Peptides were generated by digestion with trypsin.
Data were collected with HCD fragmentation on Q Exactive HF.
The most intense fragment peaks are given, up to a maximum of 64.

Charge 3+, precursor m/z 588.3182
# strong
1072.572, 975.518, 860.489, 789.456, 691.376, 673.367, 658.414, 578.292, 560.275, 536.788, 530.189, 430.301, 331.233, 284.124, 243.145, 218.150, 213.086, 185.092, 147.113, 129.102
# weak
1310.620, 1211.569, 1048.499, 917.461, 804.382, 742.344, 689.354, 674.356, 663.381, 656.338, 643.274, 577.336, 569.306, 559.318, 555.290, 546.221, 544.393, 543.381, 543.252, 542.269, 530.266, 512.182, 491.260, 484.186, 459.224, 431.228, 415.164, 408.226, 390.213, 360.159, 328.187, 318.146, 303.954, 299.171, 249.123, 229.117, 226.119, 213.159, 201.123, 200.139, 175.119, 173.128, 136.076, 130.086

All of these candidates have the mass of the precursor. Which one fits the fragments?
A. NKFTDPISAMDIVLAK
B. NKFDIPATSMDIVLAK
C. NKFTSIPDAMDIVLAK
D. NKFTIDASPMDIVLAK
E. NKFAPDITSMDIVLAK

C. Matched b and y fragment ions: 11 for A, 9 for B, 16 for C, 10 for D and 9 for E.

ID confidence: confident
Explained peaks:
129.102: y1-18
130.086: y1-17
147.113: y1
185.092: internal PD-28
200.139: y2-18
201.123: y2-17
213.086: internal PD
213.159: internal IV
218.150: y2
226.119: b2-17
229.117: internal DI
243.145: b2
249.123: internal FT
284.124: internal PDA
328.187: internal DIV
331.233: y3
360.159: internal MDI
390.213: b3
415.164: internal PDAM
430.301: y4
459.224: internal MDIV
491.260: b4
530.189: internal PDAMD
536.788: y10^2
543.381: y5
578.292: b5
643.274: internal PDAMDI
658.414: y6
663.381: a6
673.367: b6-18
674.356: b6-17
691.376: b6
789.456: y7
860.489: y8
975.518: y9
1072.572: y10